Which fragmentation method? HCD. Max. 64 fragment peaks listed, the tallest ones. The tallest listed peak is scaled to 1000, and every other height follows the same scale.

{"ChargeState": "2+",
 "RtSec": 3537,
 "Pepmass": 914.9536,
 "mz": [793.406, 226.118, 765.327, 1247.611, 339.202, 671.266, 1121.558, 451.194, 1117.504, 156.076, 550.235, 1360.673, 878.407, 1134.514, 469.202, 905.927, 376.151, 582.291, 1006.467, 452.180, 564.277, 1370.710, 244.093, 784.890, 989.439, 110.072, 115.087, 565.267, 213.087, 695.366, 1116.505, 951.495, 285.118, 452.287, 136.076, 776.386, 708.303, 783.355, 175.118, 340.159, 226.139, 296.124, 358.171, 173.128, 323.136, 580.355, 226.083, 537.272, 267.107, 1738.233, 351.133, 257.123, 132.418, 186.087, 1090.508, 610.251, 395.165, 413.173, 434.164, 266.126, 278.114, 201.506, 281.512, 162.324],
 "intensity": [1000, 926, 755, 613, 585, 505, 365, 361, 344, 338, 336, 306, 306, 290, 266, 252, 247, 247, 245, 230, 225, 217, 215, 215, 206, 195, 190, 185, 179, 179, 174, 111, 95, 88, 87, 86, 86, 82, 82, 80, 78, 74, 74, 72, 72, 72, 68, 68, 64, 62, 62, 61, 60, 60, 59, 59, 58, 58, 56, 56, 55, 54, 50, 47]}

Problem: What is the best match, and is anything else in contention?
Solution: {"ENPQLLQQISQHQEH": "near certain, 99%"}

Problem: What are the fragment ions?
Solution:
* 793.406 = y13 2+
* 226.118 = internal-PQ
* 765.327 = y6
* 1247.611 = y10
* 339.202 = internal-PQL
* 451.194 = b4-H2O
* 1117.504 = y9-NH3
* 156.076 = y1
* 550.235 = y4
* 1360.673 = y11
* 878.407 = y7
* 1134.514 = y9
* 469.202 = b4
* 582.291 = b5
* 1006.467 = y8
* 452.180 = b4-NH3
* 564.277 = b5-H2O
* 244.093 = b2
* 784.890 = y13-NH3 2+
* 989.439 = y8-NH3
* 110.072 = Imm-H
* 565.267 = b5-NH3
* 695.366 = b6
* 1116.505 = y9-H2O
* 951.495 = b8
* 285.118 = y2
* 452.287 = internal-PQLL
* 340.159 = internal-NPQ
* 323.136 = b3-H2O
* 226.083 = b2-H2O
* 267.107 = y2-H2O
* 257.123 = internal-QQ
* 395.165 = y3-H2O
* 413.173 = y3
* 266.126 = internal-QH